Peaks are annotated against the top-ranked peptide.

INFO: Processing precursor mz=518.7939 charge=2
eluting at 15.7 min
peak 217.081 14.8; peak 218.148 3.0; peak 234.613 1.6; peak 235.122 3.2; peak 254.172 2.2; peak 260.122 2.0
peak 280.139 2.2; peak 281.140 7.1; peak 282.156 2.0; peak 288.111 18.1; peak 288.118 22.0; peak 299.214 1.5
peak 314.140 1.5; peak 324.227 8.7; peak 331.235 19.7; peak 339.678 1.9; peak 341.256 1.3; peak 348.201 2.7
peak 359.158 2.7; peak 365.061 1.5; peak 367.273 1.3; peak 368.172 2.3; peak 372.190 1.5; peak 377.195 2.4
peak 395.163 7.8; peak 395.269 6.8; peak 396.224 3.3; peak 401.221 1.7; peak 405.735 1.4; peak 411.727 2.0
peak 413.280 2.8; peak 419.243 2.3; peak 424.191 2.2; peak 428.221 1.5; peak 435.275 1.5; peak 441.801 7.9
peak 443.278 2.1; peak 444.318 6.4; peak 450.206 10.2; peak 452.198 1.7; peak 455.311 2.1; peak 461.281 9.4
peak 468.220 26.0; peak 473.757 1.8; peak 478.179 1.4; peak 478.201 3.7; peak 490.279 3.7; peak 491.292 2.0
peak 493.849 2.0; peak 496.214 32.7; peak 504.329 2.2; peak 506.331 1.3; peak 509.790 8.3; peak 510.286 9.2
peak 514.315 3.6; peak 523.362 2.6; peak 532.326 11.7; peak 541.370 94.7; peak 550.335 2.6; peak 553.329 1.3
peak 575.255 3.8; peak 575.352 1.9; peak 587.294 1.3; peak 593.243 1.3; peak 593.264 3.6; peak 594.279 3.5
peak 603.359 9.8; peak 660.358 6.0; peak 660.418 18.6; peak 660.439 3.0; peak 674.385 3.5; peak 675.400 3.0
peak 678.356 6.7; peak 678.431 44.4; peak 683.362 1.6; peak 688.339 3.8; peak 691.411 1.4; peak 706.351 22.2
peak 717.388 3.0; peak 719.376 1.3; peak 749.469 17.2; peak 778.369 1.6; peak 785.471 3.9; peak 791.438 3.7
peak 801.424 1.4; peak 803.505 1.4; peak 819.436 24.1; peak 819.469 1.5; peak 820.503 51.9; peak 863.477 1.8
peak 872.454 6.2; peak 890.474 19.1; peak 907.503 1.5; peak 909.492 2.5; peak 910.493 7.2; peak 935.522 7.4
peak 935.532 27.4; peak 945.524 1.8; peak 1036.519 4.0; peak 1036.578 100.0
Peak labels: y2 (218.148), y3 (331.235), y4 (444.318), y5 (541.370), y6 (678.431), y7 (749.469), y8 (820.503), y9 (935.532), b2 (217.081), b3 (288.118), b4 (359.158), b5 (496.214), b6 (593.264), b7 (706.351), b8 (819.436), b9 (890.474), b5-H2O (478.201), b6-H2O (575.255), b7-H2O (688.339), b8-H2O (801.424), b8-H2O(2+) (401.221), b9-H2O (872.454), a3 (260.122), a5 (468.220), a7 (678.356), a8 (791.438), precursor-H2O(2+) (509.790), precursor (1036.578), internal AAH (280.139), internal PIL (324.227), internal HPI (348.201), internal AAHP (377.195), internal AHPI (419.243)
Shortlist:
- TDAAHPILAK [99%]
Mods: none; Elemental formula: C46H77N13O14; Calculated monoisotopic mass: 1035.5713 Da; Intensity explained: 70%; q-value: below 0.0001; Protein: Leucyl aminopeptidase (CCNA_03032, A0A0H3CDR6); Protein positions: 2-11; Species: Caulobacter vibrioides; Observed mass: 1035.573 Da; Order not shown by the fragments: none

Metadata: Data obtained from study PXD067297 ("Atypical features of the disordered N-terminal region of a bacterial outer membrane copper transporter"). The sample was taken from Caulobacter vibrioides NA1000. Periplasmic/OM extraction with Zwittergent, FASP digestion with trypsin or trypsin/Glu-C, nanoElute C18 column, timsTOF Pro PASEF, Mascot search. Recorded for this sample: strain: NA1000; medium: PYE. The protein sample was treated with trypsin for digestion. Run on timsTOF Pro.